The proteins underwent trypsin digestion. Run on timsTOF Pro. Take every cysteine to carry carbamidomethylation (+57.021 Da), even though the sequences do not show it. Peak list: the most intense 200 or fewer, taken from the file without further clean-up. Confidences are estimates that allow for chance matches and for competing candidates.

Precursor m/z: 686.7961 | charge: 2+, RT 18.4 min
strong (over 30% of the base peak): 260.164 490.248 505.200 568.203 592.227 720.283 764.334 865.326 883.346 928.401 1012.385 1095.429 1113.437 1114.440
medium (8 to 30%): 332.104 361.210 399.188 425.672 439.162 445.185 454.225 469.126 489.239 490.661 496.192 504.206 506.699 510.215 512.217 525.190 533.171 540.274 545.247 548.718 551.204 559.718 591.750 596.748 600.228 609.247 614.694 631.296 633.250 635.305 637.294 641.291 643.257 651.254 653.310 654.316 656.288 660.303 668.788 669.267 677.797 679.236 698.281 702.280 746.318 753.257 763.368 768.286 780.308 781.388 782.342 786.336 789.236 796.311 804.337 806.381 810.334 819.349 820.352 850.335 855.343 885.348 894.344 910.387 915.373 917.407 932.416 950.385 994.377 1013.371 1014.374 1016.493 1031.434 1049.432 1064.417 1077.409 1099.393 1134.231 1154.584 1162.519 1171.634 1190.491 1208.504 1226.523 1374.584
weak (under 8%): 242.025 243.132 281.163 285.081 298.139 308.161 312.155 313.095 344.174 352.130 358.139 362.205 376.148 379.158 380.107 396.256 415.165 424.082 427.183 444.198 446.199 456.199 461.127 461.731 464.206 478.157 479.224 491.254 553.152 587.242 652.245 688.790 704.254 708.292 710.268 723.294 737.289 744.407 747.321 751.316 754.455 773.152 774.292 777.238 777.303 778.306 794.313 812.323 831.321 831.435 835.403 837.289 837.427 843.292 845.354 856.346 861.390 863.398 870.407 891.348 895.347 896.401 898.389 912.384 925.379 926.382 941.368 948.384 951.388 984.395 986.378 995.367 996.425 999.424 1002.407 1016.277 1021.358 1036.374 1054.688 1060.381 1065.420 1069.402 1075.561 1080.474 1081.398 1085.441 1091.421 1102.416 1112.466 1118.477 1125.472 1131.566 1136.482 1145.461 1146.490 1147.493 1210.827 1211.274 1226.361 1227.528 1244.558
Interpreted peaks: 1095.43 b9-H2O, 883.35 b7, 1113.44 b9, 720.28 b6, 592.23 b5, 928.40 y7, 1012.39 b8, 764.33 y6-NH3, 865.33 b7-H2O, 1114.44 b9 isotope, 568.20 EM[+15.9949]QY internal, 490.25 y4, 260.16 y2, 1162.52 b10-CH4SO, 1226.52 b10, 1208.50 b10-H2O, 702.28 b6-H2O, 445.19 b4, 361.21 y3, 994.38 b8-H2O, 819.35 b7-CH4SO, 1049.43 b9-CH4SO, 653.31 y5, 677.80 precursor-H2O(2+), 910.39 y7-H2O, 635.31 y5-H2O, 656.29 b6-CH4SO, 820.35 b7-CH4SO isotope, 439.16 M[+15.9949]QY internal, 763.37 y6-H2O, 948.38 b8-CH4SO, 491.25 y4 isotope, 344.17 y3-NH3, 1085.44 a9, 984.40 a8, 1227.53 b10 isotope, 298.14 b3-H2O, 995.37 b8-NH3, 243.13 y2-NH3, 427.18 b4-H2O
Rank 1: SDLEM[+15.9949]QYETLQ
Conf.: near certain, 98%
Calculated monoisotopic mass: 1371.5864 Da; Share of listed intensity explained: 44%; Bond coverage: 7 of 10; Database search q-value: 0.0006; Measured neutral mass: 1371.578 Da; Peptide ends: one end was not made by the enzyme; Order not fixed by the main ion series: S1-E4